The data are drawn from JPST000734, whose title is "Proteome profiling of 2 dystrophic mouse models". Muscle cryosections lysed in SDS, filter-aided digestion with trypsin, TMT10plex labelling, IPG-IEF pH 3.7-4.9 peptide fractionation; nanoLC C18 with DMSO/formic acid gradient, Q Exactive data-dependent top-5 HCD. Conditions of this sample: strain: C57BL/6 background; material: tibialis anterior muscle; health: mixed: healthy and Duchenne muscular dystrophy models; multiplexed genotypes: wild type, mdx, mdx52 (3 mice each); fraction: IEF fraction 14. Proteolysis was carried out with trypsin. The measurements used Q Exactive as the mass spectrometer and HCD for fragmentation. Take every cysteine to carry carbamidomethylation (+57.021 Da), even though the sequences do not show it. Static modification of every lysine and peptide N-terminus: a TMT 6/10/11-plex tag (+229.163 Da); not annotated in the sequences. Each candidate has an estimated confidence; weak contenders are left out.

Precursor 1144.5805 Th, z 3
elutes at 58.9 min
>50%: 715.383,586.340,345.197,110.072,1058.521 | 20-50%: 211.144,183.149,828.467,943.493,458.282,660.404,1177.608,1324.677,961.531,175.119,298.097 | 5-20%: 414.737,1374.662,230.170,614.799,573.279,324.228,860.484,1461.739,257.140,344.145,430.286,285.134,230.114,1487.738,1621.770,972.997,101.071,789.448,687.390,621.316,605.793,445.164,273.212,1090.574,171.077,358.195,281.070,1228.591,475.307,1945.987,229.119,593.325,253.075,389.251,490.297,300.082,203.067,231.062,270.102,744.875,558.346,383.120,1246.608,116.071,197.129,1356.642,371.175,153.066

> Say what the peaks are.
* 175.119 = y1 +R
* 389.251 = y3 +TI
* 490.297 = y4 +T
* 660.404 = y6 +GL
* 789.448 = y7 +E
* 860.484 = y8 +A
* 961.531 = y9 +T
* 1090.574 = y10 +E
* 1177.608 = y11 +S
* 1324.677 = y12 +F
* 1461.739 = y13 +H
* 1621.770 = y14 +C
* 972.997 = y17 2+ +PLL
* 345.197 = b1 +D
* 458.282 = b2 +L
* 586.340 = b3 +Q
* 715.383 = b4 +E
* 828.467 = b5 +L
* 943.493 = b6 +D
* 1058.521 = b7 +D
* 1246.608 = b9 +ST
* 1374.662 = b10 +Q
* 1487.738 = b11 +L
* 1228.591 = b9-H2O
* 1356.642 = b10-H2O
* 430.286 = a2
* 558.346 = a3
* 687.390 = a4
* 183.149 = int LP-CO
* 203.067 = int DS
* 211.144 = int LP
* 229.119 = int LD
* 230.114 = int TQ
* 231.062 = int DD
* 257.140 = int HF-CO
* 270.102 = int CH-CO
* 285.134 = int HF
* 298.097 = int CH
* 324.228 = int LPL
* 344.145 = int LDD
* 445.164 = int CHF
* 621.316 = int PLLCH
* 101.071 = imm Q
* 110.072 = imm H
* 230.170 = intact tag

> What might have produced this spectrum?
DLQELDDSTQLPLLCHFSETAEGLTTIR (firm)

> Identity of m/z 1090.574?
At m/z 1090.574 the ion is y10, which denotes the last 10 residues (ETAEGLTTIR), charge 1+.

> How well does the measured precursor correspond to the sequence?
Calculated m/z: 1144.5782; error: +2.0 ppm.

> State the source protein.
ATP-binding cassette sub-family C member 9 (Abcc9, P70170), residues 1156 to 1183.

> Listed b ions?
b1, b2, b3, b4, b5, b6, b7, b9, b10 and b11.